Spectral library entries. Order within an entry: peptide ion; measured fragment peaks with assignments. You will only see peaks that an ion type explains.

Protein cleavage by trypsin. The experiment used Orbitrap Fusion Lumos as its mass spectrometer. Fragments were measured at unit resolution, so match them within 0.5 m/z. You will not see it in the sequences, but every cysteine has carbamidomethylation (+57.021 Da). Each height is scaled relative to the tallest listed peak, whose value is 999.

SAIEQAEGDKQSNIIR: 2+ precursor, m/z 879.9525
(159.1, 23) (b_2)
(175.1, 51) (y_1)
(272.2, 112) (b_3)
(288.3, 51) (y_2)
(373.3, 34) (a_4)
(383.3, 26) (b_4-H2O)
(401.3, 128) (b_4 or y_3)
(487.3, 23) (y_8++)
(501.3, 30) (a_5)
(511.4, 28) (b_5-H2O)
(529.3, 50) (b_5)
(580.5, 50) (y_10++)
(582.4, 42) (b_6-H2O)
(600.4, 80) (b_6)
(602.5, 167) (y_5)
(616.1, 105) (y_11++)
(680.1, 221) (y_12++ or b_13++)
(713.5, 28) (y_6-NH3)
(730.5, 183) (y_6)
(735.6, 167) (y_13-H2O++)
(744.6, 369) (y_13++)
(801.2, 280) (y_14++)
(836.7, 64) (y_15++)
(858.6, 400) (y_7)
(871.3, 265) (p-H2O++)
(901.4, 28) (b_9)
(973.6, 142) (y_8)
(1013.7, 40) (y_9-NH3)
(1030.6, 778) (y_9)
(1139.6, 34) (b_11-H2O)
(1141.7, 102) (y_10-H2O)
(1159.7, 801) (y_10)
(1212.7, 78) (y_11-H2O)
(1230.7, 999) (y_11)
(1341.7, 197) (y_12-NH3 or b_13-NH3)
(1358.8, 500) (y_12)
(1469.8, 130) (y_13-H2O)
(1470.7, 22) (y_13-H2O M+1)
(1487.8, 465) (y_13)
(1584.9, 45) (b_15)
(1600.9, 36) (y_14)
Est. probability: 99%

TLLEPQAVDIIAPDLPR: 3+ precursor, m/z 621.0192
(187.2, 129) (a_2)
(215.2, 119) (b_2)
(272.3, 106) (y_2)
(299.4, 297) (y_5++)
(328.3, 66) (b_3)
(385.3, 223) (y_3)
(457.3, 117) (b_4)
(484.4, 58) (b_9++)
(500.3, 107) (y_4)
(580.4, 52) (y_5-NH3)
(597.4, 999) (y_5)
(668.4, 787) (y_6)
(682.5, 93) (b_6)
(702.8, 105) (y_13++)
(735.4, 80) (b_7-H2O)
(753.5, 247) (b_7)
(781.5, 716) (y_7)
(852.5, 101) (b_8)
(894.6, 132) (y_8)
(949.5, 70) (b_9-H2O)
(967.5, 557) (b_9)
(1009.6, 361) (y_9)
(1062.6, 69) (b_10-H2O)
(1080.6, 282) (b_10)
(1108.7, 78) (y_10)
(1179.7, 90) (y_11)
Est. probability: 99%

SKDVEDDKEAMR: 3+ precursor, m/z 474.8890
(175.2, 33) (y_1)
(306.2, 37) (y_2)
(313.2, 29) (b_3-H2O)
(331.2, 49) (b_3)
(375.4, 238) (y_6++)
(377.2, 125) (y_3)
(432.8, 88) (y_7++)
(445.9, 97) (y_11+++)
(469.1, 115) (p-H2O+++)
(488.2, 93) (y_4-H2O or y_8-H2O++)
(497.3, 188) (y_8++)
(506.3, 327) (y_4)
(523.9, 37) (b_9++)
(546.9, 249) (y_9++)
(604.4, 999) (y_10++)
(634.4, 93) (y_5)
(668.5, 53) (y_11++)
(674.3, 90) (b_6)
(749.4, 63) (y_6)
(789.4, 49) (b_7)
(864.4, 151) (y_7)
(975.5, 38) (y_8-H2O)
(993.5, 196) (y_8)
Est. probability: 99%

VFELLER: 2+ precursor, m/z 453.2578
(175.3, 39) (y_1)
(219.3, 236) (a_2)
(247.2, 89) (b_2)
(304.2, 33) (y_2)
(376.3, 34) (b_3)
(400.3, 26) (y_3-NH3)
(417.4, 112) (y_3)
(530.4, 331) (y_4)
(641.4, 105) (y_5-H2O)
(659.5, 999) (y_5)
(806.5, 573) (y_6)
Est. probability: 99%

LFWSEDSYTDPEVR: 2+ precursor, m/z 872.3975
(159.1, 229) (imm. W)
(175.2, 58) (y_1)
(233.2, 132) (a_2)
(261.2, 97) (b_2)
(274.2, 140) (y_2)
(447.3, 62) (b_3)
(483.4, 69) (y_4-NH3)
(500.3, 999) (y_4)
(615.3, 154) (y_5)
(716.4, 253) (y_6)
(733.4, 73) (y_12-H2O++)
(863.6, 83) (p-H2O++)
(879.4, 242) (y_7)
(966.4, 435) (y_8)
(1063.6, 67) (y_9-H2O)
(1081.5, 509) (y_9)
(1192.5, 99) (y_10-H2O)
(1210.6, 408) (y_10)
(1279.6, 111) (y_11-H2O)
(1297.6, 979) (y_11)
(1465.7, 72) (y_12-H2O)
(1483.7, 442) (y_12)
Est. probability: 99%

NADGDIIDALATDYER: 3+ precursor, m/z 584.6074
(425.4, 77) (y_7-H2O++)
(455.3, 117) (b_5-H2O)
(467.3, 255) (y_3)
(473.3, 115) (b_5)
(569.3, 90) (b_6-NH3)
(683.4, 620) (y_5)
(699.4, 96) (b_7)
(754.4, 999) (y_6)
(814.4, 242) (b_8)
(867.5, 399) (y_7)
(868.4, 92) (y_7 M+1)
(885.4, 190) (b_9)
(938.5, 139) (y_8)
(998.6, 93) (b_10)
(1035.5, 136) (y_9-H2O)
(1053.5, 322) (y_9)
(1166.6, 68) (y_10)
Est. probability: 99%